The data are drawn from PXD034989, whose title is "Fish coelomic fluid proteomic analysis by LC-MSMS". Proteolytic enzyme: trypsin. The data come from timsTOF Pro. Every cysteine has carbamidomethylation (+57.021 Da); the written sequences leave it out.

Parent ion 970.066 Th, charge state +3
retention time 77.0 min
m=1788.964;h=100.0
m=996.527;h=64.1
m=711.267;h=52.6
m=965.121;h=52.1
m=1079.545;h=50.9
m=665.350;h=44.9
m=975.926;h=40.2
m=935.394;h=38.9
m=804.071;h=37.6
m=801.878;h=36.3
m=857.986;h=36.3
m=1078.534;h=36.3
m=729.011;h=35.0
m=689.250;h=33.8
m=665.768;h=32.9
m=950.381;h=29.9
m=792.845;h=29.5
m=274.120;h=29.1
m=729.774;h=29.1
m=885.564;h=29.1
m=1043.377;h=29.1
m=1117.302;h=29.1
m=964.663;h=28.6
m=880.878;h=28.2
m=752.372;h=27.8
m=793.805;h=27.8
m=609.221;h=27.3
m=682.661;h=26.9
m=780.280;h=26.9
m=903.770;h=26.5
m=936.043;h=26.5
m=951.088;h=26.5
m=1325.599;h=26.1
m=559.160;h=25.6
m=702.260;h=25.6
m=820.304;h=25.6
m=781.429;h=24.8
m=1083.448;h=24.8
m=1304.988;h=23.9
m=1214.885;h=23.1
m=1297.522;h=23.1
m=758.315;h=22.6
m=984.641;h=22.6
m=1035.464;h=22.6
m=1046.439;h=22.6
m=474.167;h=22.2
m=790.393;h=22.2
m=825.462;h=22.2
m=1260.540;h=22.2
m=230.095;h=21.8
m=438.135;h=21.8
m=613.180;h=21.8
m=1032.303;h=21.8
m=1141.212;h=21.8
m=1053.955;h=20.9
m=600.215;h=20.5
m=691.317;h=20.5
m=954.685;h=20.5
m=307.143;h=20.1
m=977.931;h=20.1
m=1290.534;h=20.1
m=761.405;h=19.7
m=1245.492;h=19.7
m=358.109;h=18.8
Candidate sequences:
1) TDCPSGADEQSCIYSCPDLGQFLCK (about even, 60%)
Observed mass: 2907.176 Da
What each peak is:
| m/z | ion |
|---|---|
| 689.25 | b7 |
| 1043.38 | b10-H2O |
| 880.88 | y14²⁺ |
| 752.37 | y6 |
| 474.17 | b4 |
| 600.22 | b6-H2O |
| 307.14 | y2 |